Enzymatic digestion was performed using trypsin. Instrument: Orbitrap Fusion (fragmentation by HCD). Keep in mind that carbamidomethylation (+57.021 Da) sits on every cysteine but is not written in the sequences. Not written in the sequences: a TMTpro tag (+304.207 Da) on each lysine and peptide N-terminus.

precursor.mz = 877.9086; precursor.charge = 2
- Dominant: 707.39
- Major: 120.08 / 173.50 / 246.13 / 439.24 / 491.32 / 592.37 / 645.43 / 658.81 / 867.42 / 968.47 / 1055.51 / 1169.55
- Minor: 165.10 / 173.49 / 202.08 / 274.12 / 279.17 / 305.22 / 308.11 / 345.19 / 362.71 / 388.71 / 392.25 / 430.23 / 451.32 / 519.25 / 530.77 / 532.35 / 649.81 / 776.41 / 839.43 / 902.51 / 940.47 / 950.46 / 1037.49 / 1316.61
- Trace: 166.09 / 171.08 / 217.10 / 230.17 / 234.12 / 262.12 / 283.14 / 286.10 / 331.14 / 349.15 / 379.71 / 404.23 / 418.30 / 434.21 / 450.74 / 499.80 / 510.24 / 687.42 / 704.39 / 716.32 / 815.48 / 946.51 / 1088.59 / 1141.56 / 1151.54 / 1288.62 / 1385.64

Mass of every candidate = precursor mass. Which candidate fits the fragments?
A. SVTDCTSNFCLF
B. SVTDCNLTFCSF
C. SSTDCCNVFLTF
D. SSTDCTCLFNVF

It's A: SVTDCTSNFCLF. For the b and y ions, the match counts are 11 for A, 6 for B, 2 for C and 2 for D.

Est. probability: 99%
Labelled peaks: imm F = 120.08, y1 = 166.09, int(SN) = 202.08, int(NF-CO) = 234.12, int(CL-CO) = 246.13, int(NF) = 262.12, int(CL) = 274.12, y2 = 279.17, whole tag = 305.22, int(FC) = 308.11, int(SNF-H2O) = 331.14, int(SNF) = 349.15, b1 = 392.25, b2 = 491.32, b3 = 592.37, b4 = 707.39, a5 = 839.43, b5 = 867.42, a6 = 940.47, b6-H2O = 950.46, b6 = 968.47, b7-H2O = 1037.49, b7 = 1055.51, a8 = 1141.56, b8-H2O = 1151.54, b8 = 1169.55, a9 = 1288.62, b9 = 1316.61